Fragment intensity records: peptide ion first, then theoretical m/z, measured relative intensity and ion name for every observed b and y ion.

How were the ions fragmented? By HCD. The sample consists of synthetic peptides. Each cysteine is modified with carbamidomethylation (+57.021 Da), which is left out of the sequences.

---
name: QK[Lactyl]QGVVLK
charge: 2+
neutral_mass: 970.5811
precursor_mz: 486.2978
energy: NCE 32
mz_array: [843.530,712.399,643.414,613.330,515.355,458.334,457.241,422.269,359.265,329.182,260.197,147.113]
intensity_array: [75,48,530,50,539,74,31,71,387,303,753,999]
label: ["y(7)","b(6)","y(6)","b(5)","y(5)","y(4)","b(3)","y(7)++","y(3)","b(2)","y(2)","y(1)"]

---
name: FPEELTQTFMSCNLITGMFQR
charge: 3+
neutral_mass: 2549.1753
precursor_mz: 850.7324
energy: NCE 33
mz_array: [1585.666,1457.670,1326.629,1311.593,1239.597,1224.561,1093.520,1079.567,965.524,946.452,852.440,845.404,739.356,717.345,638.308,616.298,581.286,503.214,450.246,374.171,303.178,245.128,175.119]
intensity_array: [14,38,110,17,49,68,132,139,124,111,704,82,999,51,451,89,68,57,116,44,54,38,106]
label: ["b(13)","y(12)","y(11)","b(11)","y(10)","b(10)","b(9)","y(9)","y(8)","b(8)","y(7)","b(7)","y(6)","b(6)","y(5)","b(5)","y(4)","b(4)","y(3)","b(3)","y(2)","b(2)","y(1)"]

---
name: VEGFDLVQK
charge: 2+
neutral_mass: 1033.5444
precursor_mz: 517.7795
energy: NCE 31
mz_array: [935.483,806.441,760.388,749.419,661.319,548.235,487.324,468.245,433.208,374.240,286.140,275.171,244.166,229.118,147.113]
intensity_array: [182,656,5,74,74,10,145,22,138,164,144,195,63,619,999]
label: ["y(8)","y(7)","b(7)","y(6)","b(6)","b(5)","y(4)","y(8)++","b(4)","y(3)","b(3)","y(2)","y(4)++","b(2)","y(1)"]

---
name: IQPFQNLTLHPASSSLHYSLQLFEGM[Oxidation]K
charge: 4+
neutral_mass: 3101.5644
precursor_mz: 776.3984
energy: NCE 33
mz_array: [1910.932,1382.692,1368.662,1245.128,1231.603,1131.565,1118.081,1068.539,1061.539,1024.499,981.507,955.969,954.481,907.443,868.423,828.409,745.723,741.376,740.365,708.029,684.834,637.649,627.281,480.212,351.170,294.148,242.150,147.113]
intensity_array: [60,51,113,58,322,175,37,318,139,129,89,364,79,45,127,45,35,85,121,76,140,40,184,128,266,81,999,126]
label: ["y(17)","y(24)++","y(11)","y(22)++","y(10)","y(20)++","b(20)++","y(9)","b(19)++","y(18)++","y(8)","y(17)++","y(25)+++","y(16)++","y(7)","y(14)++","b(20)+++","y(12)++","y(6)","b(19)+++","y(11)++","y(17)+++","y(5)","y(4)","y(3)","y(2)","b(2)","y(1)"]

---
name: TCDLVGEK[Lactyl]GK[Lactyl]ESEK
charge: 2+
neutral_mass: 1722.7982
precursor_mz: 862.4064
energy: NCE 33
mz_array: [1462.727,1347.700,1234.616,1135.548,1078.526,949.484,749.368,692.346,492.230,363.187,147.113]
intensity_array: [119,69,277,999,118,184,215,73,86,141,123]
label: ["y(12)","y(11)","y(10)","y(9)","y(8)","y(7)","y(6)","y(5)","y(4)","y(3)","y(1)"]

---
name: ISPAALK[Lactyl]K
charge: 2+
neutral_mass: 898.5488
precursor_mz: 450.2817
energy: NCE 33
mz_array: [786.472,753.451,699.440,602.387,553.334,531.350,460.313,440.250,393.740,369.213,350.224,347.229,301.697,201.123,147.113]
intensity_array: [129,15,468,701,116,555,198,44,42,9,999,387,8,195,154]
label: ["y(7)","b(7)","y(6)","y(5)","b(6)","y(4)","y(3)","b(5)","y(7)++","b(4)","y(6)++","y(2)","y(5)++","b(2)","y(1)"]

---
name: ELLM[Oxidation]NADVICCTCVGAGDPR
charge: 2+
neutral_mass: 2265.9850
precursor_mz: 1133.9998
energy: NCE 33
mz_array: [902.429,803.360,572.279,444.220,356.218,272.172,243.134,175.119]
intensity_array: [29,39,85,24,26,999,89,208]
label: ["b(8)","b(7)","y(6)","y(4)","b(3)","y(2)","b(2)","y(1)"]